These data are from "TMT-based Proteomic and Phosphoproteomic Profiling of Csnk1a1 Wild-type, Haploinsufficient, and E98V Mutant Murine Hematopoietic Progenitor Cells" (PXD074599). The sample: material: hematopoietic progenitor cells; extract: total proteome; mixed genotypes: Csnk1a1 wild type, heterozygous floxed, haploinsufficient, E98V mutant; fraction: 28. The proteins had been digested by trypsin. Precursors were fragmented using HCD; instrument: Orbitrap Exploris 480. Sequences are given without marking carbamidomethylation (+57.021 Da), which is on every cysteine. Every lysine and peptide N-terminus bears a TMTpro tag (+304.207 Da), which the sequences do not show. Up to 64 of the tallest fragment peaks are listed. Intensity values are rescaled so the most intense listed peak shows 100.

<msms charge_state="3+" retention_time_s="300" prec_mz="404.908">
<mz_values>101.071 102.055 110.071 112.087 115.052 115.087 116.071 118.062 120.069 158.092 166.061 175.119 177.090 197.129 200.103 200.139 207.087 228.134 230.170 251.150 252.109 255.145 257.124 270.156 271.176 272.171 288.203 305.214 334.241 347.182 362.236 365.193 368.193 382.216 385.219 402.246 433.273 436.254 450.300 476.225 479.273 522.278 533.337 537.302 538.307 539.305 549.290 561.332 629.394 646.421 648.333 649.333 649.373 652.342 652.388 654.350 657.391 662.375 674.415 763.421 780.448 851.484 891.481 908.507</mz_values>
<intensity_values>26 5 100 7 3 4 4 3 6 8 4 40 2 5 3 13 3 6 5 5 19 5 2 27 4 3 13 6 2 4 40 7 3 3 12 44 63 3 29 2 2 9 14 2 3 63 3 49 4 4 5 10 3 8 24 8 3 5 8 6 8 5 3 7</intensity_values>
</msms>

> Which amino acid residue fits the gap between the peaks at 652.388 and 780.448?
The interval measures 128.060 and matches glutamine (Q), residue mass 128.059.

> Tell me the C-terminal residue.
Arginine, written R.

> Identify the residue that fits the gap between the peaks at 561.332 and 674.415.
Measured gap 113.083 versus residue mass 113.084: a match to leucine or isoleucine (L/I).

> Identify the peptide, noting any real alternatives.
GAQIHNIR
ID confidence: 99%

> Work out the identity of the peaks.
m/z 101.071: imm Q
m/z 110.071: imm H
m/z 112.087: imm R-NH3
m/z 158.092: y1-NH3
m/z 175.119: y1
m/z 200.103: internal AQ
m/z 200.139: internal NI-CO
m/z 228.134: internal NI
m/z 251.150: internal IH
m/z 252.109: internal HN
m/z 270.156: y4 2+
m/z 271.176: y2-NH3
m/z 288.203: y2
m/z 305.214: whole tag
m/z 334.241: a1
m/z 362.236: b1
m/z 365.193: internal IHN
m/z 382.216: y6-NH3 2+
m/z 385.219: y3-NH3
m/z 402.246: y3
m/z 433.273: b2
m/z 522.278: y4-NH3
m/z 533.337: a3
m/z 539.305: y4
m/z 561.332: b3
m/z 646.421: a4
m/z 652.388: y5
m/z 657.391: b4-NH3
m/z 674.415: b4
m/z 763.421: y6-NH3
m/z 780.448: y6
m/z 851.484: y7

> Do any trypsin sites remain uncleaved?
None present.

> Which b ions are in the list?
b1, b2, b3 and b4.